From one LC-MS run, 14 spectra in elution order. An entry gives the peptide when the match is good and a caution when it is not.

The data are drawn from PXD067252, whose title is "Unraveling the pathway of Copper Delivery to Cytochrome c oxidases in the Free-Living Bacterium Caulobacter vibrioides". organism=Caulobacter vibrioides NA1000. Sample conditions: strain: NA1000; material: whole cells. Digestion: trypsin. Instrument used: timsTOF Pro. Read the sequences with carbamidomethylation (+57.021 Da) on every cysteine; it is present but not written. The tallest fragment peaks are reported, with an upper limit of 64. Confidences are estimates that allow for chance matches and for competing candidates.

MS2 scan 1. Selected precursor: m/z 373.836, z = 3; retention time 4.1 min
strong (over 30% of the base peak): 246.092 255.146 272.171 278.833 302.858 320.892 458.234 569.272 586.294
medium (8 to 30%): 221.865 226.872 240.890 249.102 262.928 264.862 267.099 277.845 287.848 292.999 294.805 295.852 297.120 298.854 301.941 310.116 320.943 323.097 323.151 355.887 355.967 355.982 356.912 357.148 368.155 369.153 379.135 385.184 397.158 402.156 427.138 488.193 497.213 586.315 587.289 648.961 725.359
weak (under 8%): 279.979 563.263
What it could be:
1. HDERYM(ox)PR: low, 60%
2. other: low, 40%
Assigned peaks: y_2-NH3 255.146, y_2 272.171, precursor-NH3^3+ 368.155

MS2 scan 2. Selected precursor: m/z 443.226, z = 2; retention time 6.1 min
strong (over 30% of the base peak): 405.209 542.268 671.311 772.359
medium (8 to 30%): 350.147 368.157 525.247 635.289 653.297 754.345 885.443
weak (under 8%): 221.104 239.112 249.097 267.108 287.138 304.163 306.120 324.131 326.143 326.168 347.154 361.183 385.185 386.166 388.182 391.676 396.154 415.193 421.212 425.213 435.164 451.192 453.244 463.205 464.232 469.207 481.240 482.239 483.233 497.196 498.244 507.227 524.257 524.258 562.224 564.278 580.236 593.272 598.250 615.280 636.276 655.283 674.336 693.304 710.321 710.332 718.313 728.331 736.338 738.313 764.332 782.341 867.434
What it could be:
1. LTEHTER: very high, 99%
Assigned peaks: internal HT-H2O 221.104, internal HT 239.112, internal EH-H2O 249.097, internal EH 267.108, y_2-NH3 287.138, y_2 304.163, b_3-H2O 326.168, internal TEH-H2O 350.147, internal TEH 368.157, y_3-NH3 388.182, y_3 405.209, a_4 453.244, internal TEHT 469.207, b_4 481.240, internal EHTE 497.196, y_4-H2O 524.257, y_4 542.268, b_5-H2O 564.278, y_5-H2O 653.297, y_5 671.311, y_6-H2O 754.345, y_6 772.359, precursor 885.443

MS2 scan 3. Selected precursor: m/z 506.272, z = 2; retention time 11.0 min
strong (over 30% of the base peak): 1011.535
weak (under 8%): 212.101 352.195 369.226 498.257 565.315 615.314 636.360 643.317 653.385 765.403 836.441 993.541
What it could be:
1. ASAEAGRPPR: low, 60%
2. other: low, 40%
Assigned peaks: b_3-H2O 212.101, y_3-NH3 352.195, y_3 369.226, y_5-NH3 565.315, y_6-NH3 636.360, b_7 643.317, y_6 653.385, y_7-NH3 765.403, y_8-NH3 836.441, precursor 1011.535

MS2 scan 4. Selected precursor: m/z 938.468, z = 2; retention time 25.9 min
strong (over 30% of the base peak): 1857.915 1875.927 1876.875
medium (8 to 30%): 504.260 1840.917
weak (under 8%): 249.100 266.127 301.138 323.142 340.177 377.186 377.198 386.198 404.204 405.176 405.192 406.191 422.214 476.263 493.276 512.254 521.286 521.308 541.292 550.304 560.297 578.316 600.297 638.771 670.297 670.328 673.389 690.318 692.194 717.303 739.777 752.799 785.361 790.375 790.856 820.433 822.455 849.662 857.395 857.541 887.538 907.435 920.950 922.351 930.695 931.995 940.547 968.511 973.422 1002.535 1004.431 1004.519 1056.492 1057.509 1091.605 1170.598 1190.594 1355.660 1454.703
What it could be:
1. QHGVVGEITVADASEAHR: high, 90%
Assigned peaks: b_2-NH3 249.100, b_2 266.127, b_3 323.142, b_4-H2O 404.204, b_4-NH3 405.192, b_4 422.214, b_5-NH3 504.260, y_4 512.254, b_5 521.286, b_6-H2O 560.297, y_6 670.328, b_7-NH3 690.318, y_7 785.361, b_8 820.433, b_10-H2O 1002.535, y_10 1056.492, b_11 1091.605, y_13 1355.660, y_14 1454.703, precursor 1875.927

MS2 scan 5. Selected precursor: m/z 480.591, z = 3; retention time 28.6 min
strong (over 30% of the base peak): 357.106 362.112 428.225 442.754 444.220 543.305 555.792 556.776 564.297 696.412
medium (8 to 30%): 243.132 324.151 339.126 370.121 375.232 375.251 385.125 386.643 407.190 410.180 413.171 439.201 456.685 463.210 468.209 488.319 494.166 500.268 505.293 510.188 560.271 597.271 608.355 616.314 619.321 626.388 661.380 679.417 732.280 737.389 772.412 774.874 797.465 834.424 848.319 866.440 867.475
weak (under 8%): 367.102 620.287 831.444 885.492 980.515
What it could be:
1. GAAIENSTAHLLSR: high, 90%
Assigned peaks: y_3 375.232, y_8^2+ 442.754, b_10-NH3^2+ 468.209, y_4 488.319, y_10^2+ 564.297, y_5-NH3 608.355, y_6 696.412, y_7 797.465, y_8-NH3 867.475, y_9-H2O 980.515

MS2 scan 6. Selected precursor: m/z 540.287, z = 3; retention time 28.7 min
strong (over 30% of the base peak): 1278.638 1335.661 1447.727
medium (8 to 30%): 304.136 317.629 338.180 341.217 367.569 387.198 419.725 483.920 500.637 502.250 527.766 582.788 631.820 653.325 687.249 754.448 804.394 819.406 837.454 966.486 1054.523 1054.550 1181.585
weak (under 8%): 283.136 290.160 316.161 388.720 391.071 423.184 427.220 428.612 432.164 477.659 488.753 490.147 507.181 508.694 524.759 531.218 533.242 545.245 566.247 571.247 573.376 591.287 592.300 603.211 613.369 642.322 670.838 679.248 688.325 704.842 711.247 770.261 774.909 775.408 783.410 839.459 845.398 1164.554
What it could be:
1. AVIGPQSELEKEYR: high, 90%
Assigned peaks: y_2 338.180, b_4 341.217, y_9-NH3^2+ 582.788, y_9^2+ 591.287, y_6 837.454, y_7 966.486, y_9-NH3 1164.554, y_9 1181.585, y_10 1278.638, y_11 1335.661

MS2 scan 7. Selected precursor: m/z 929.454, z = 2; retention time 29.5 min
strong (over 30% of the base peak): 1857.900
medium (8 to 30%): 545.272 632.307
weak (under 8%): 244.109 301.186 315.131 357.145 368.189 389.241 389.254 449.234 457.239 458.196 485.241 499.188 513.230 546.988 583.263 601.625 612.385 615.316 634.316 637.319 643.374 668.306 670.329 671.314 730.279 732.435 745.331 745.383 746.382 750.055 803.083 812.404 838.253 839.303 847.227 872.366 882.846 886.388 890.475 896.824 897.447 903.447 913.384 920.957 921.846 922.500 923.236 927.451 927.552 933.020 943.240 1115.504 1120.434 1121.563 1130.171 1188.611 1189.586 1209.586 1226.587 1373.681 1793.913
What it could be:
1. IGGAGEGGASDGAILSPM(ox)PGK: high, 90%
Assigned peaks: y_3 301.186, a_6 457.239, b_6 485.241, y_5 545.272, y_6 632.307, y_7 745.383, b_11 872.366, precursor-CH4SO^2+ 897.447, precursor-NH3^2+ 920.957, y_12 1188.611, b_15 1226.587, y_15 1373.681, precursor 1857.900

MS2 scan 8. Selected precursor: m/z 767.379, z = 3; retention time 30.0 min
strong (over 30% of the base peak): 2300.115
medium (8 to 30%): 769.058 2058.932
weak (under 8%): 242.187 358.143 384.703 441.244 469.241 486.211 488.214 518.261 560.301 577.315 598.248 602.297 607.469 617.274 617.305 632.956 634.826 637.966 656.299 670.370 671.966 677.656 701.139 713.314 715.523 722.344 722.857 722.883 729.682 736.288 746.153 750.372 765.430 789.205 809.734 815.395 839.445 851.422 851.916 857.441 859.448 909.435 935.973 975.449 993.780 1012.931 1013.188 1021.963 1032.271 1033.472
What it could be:
1. IKQDDASVPAKDGPFEYYTR: high, 90%
Assigned peaks: b_2 242.187, b_9-NH3^2+ 469.241, b_11^2+ 577.315, y_4 602.297, b_12^2+ 634.826, y_5-H2O 713.314, y_12^2+ 722.344, y_19^3+ 729.682, y_14^2+ 815.395, b_8 857.441, y_7 975.449, y_18 2058.932, precursor 2300.115

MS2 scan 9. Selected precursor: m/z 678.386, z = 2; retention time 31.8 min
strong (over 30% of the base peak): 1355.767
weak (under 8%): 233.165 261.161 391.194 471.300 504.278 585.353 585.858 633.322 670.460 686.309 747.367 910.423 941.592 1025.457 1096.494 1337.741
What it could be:
1. GELDRDVVVVVR: high, 90%
Assigned peaks: y_8^2+ 471.300, y_10^2+ 585.353, y_10^2+ isotope 585.858, y_6 670.460, b_6 686.309, y_8 941.592, precursor 1355.767
Apparently also in the isolation window: FIADYNEISER (2+), giving b_2 261.161, y_3 391.194, y_4 504.278, y_5 633.322, y_6 747.367, y_7 910.423, y_8 1025.457, y_9 1096.494

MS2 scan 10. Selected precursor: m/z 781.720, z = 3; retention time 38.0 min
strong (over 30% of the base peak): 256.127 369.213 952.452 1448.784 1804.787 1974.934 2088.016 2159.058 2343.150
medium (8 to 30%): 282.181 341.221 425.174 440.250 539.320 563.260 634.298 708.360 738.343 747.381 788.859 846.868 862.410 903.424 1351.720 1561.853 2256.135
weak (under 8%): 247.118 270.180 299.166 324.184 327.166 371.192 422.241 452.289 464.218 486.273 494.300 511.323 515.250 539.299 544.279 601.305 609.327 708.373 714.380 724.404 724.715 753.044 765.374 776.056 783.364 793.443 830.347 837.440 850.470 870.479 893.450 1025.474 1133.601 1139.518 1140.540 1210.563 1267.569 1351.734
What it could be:
1. SPALAVIDTHAGAGGYDLAGEMAR: very high, 99%
Assigned peaks: b_3 256.127, internal PAL 282.181, a_4 341.221, b_4 369.213, internal LAGE 371.192, b_5-H2O 422.241, b_5 440.250, internal PALAV 452.289, a_6 511.323, b_6 539.320, y_5 563.260, y_6 634.298, y_15^2+ 738.343, y_7 747.381, y_16^2+ 788.859, b_9-H2O 850.470, y_8 862.410, y_19^2+ 952.452, y_9 1025.474, b_12 1133.601, y_11 1139.518, y_12 1210.563, y_13 1267.569, y_20 1974.934, y_21 2088.016, y_22 2159.058, precursor 2343.150

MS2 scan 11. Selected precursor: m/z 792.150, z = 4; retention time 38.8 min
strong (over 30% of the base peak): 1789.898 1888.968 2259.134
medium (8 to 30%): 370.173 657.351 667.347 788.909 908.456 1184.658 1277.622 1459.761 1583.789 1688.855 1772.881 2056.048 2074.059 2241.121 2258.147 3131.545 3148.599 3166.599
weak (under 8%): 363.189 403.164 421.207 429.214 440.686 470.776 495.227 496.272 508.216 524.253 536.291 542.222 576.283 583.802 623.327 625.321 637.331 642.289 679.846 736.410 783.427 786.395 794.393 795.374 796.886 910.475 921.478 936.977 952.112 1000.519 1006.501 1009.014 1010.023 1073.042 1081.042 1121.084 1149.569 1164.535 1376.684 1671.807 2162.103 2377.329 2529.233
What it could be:
1. IKYTMVGDPSGQVTNNFEIMRPGVGLADR: high, 90%
Assigned peaks: internal PSGQ 370.173, internal MVGD 403.164, y_9^2+ 470.776, internal YTMV 495.227, internal KYTM 524.253, y_10^2+ 536.291, b_5 637.331, y_12^2+ 657.351, b_13-H2O^2+ 679.846, b_6 736.410, b_8 908.456, y_18-NH3^2+ 1000.519, y_18^2+ 1009.014, y_20^2+ 1081.042, b_11 1149.569, y_11 1184.658, b_12 1277.622, b_13 1376.684, y_15-NH3 1671.807, y_15 1688.855, y_16-NH3 1772.881, y_16 1789.898, y_17 1888.968, y_19-H2O 2056.048, y_19 2074.059, y_21-NH3 2241.121, y_21 2258.147, y_21 isotope 2259.134, y_24 2529.233

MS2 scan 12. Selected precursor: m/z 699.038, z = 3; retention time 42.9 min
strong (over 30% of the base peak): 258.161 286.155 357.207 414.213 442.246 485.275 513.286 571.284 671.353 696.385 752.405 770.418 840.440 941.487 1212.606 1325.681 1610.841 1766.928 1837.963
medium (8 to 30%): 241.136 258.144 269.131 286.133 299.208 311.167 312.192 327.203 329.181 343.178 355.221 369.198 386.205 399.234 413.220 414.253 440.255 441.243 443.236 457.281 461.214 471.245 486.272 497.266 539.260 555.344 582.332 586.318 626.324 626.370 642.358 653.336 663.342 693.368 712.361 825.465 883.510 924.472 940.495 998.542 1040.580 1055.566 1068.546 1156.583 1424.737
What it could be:
1. TGVAGVWVIGDVTSGPMLAHK: very high, 99%
Assigned peaks: b_3 258.144, internal VW-CO 258.161, internal VW 286.155, b_4-H2O 311.167, internal VAGV 327.203, b_4 329.181, internal GVW 343.178, b_5 386.205, internal PMLA 413.220, internal AGVW 414.213, internal GVWV 442.246, a_6 457.281, y_9^2+ 471.245, b_6 485.275, b_7-H2O 653.336, y_13^2+ 663.342, b_7 671.353, precursor-NH3^3+ 693.368, y_6 696.385, b_8-H2O 752.405, b_8 770.418, y_8 840.440, b_9 883.510, y_9-NH3 924.472, y_9 941.487, b_11 1055.566, y_12 1212.606, y_13 1325.681, y_14 1424.737, y_15 1610.841, y_17 1766.928, y_18 1837.963

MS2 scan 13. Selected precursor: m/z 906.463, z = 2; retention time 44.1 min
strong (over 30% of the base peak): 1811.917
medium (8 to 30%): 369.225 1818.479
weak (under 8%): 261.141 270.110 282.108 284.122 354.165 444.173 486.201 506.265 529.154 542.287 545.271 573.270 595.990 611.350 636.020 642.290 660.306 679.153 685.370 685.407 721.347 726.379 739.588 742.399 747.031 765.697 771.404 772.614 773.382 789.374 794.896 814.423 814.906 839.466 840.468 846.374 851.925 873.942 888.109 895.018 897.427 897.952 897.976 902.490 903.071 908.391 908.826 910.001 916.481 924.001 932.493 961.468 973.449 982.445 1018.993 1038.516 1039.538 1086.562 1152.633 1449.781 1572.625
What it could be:
1. SPSGPFSLEALDIEPPR: very high, 99%
Assigned peaks: y_3 369.225, a_6 545.271, b_6 573.270, y_5 611.350, b_7-H2O 642.290, b_7 660.306, y_6 726.379, y_13^2+ 742.399, b_8 773.382, y_15^2+ 814.423, y_7 839.466, precursor-NH3^2+ 897.952, b_10 973.449, y_9 1039.538, b_11 1086.562, y_10 1152.633, precursor 1811.917

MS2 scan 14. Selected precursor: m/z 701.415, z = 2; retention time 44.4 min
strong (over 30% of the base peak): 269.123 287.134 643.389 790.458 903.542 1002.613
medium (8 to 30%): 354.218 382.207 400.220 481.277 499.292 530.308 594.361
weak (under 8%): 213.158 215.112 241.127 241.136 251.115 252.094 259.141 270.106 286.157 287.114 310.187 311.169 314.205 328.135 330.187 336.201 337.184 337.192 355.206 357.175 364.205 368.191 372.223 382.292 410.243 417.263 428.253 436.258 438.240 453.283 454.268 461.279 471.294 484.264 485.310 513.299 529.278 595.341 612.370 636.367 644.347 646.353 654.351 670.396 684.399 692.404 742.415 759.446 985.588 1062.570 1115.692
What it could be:
1. ANTIVIFINQIR: very high, 99%
Assigned peaks: internal IV 213.158, a_3 259.141, b_3-H2O 269.123, b_3-NH3 270.106, b_3 287.134, internal TIV 314.205, a_4 372.223, b_4-H2O 382.207, b_4 400.220, internal NTIV 428.253, a_5 471.294, b_5-H2O 481.277, b_5 499.292, y_4 530.308, b_6-H2O 594.361, b_6-NH3 595.341, b_6 612.370, y_5 643.389, precursor-H2O^2+ 692.404, b_7-NH3 742.415, b_7 759.446, y_6 790.458, y_7 903.542, y_8-NH3 985.588, y_8 1002.613, y_9 1115.692